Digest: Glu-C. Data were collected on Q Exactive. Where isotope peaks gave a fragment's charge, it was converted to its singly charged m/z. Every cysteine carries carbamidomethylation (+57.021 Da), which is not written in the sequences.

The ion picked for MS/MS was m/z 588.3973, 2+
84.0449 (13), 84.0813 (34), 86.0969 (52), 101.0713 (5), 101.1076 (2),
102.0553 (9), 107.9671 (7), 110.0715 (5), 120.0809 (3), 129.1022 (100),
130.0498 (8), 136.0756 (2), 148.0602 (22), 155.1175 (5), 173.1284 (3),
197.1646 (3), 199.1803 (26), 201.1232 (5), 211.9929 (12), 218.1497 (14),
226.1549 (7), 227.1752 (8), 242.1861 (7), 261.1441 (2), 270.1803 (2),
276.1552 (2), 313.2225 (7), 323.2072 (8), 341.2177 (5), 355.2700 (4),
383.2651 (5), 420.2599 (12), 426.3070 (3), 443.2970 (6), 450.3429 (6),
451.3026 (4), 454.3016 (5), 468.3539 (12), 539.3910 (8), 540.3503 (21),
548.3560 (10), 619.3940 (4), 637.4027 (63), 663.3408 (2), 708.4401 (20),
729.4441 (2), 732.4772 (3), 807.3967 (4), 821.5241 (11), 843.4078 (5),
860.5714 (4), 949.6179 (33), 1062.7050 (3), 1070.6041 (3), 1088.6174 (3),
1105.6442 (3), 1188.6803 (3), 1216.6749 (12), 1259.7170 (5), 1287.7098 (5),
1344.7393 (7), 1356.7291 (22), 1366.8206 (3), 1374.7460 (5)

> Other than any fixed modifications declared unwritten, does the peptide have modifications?
Modifications to report: none.

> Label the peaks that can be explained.
ion	m/z
y2 +KA	218.1497
y4 +PK	443.2970
y5 +P	540.3503
y6 +P	637.4027
y7 +A	708.4401
y8 +L	821.5241
y9 +K	949.6179
y10 +I	1062.7050
b2 +II	227.1752
b3 +K	355.2700
b4 +L	468.3539
b5 +A	539.3910
y2-NH3	201.1232
b4-H2O	450.3429
a2	199.1803
int(PK)	226.1549
int(IK)	242.1861
int(KLA)	313.2225
int(PPK)	323.2072
int(PPPK)	420.2599
int(IKLA)	426.3070
int(PPKK)	451.3026
int(PPPKK)	548.3560
Imm-K-NH3	84.0813
Imm-L/I	86.0969
Imm-K	101.1076

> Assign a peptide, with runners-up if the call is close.
IIKLAPPPKKA
How sure: 0.99